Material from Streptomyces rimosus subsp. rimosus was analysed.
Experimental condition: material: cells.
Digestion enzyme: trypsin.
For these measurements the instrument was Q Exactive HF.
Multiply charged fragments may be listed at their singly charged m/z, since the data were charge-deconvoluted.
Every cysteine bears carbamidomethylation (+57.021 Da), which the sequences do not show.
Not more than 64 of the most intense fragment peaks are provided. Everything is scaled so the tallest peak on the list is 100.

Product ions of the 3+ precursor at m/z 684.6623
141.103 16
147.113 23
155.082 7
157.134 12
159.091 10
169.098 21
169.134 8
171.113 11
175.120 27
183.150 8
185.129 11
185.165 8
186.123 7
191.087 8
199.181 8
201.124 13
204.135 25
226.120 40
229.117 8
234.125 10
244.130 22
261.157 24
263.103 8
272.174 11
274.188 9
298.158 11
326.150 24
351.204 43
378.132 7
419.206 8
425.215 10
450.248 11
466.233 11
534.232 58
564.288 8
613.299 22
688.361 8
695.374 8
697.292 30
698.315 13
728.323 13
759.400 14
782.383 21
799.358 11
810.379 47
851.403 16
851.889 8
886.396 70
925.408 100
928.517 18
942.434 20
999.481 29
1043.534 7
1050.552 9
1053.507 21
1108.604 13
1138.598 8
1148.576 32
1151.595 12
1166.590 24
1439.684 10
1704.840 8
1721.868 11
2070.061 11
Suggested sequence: RFDDYLDKLSADFDFGK - very high
Calculated mass: 2050.9636 Da
Precursor mass error: +0.7 ppm
Intensity explained: 60%
Bond coverage: 14 of 16
Organism: Streptomyces rimosus
Order not fixed by the main ion series: R1-D3
Assigned peaks: [(925.408, "b7"), (886.396, "y8"), (534.232, "b4"), (810.379, "b6"), (351.204, "y3"), (1148.576, "b9-H2O"), (697.292, "b5"), (999.481, "y9"), (204.135, "y2"), (1166.590, "b9"), (147.113, "y1"), (244.130, "DK internal"), (613.299, "y5"), (1053.507, "b8"), (782.383, "a6"), (851.403, "b14^2+"), (201.124, "LS internal"), (728.323, "y6"), (799.358, "y7"), (466.233, "y4"), (1439.684, "b12"), (1138.598, "a9"), (419.206, "b3"), (564.288, "y10^2+"), (263.103, "FD internal"), (229.117, "LD internal"), (186.123, "y2-H2O"), (378.132, "FDD internal")]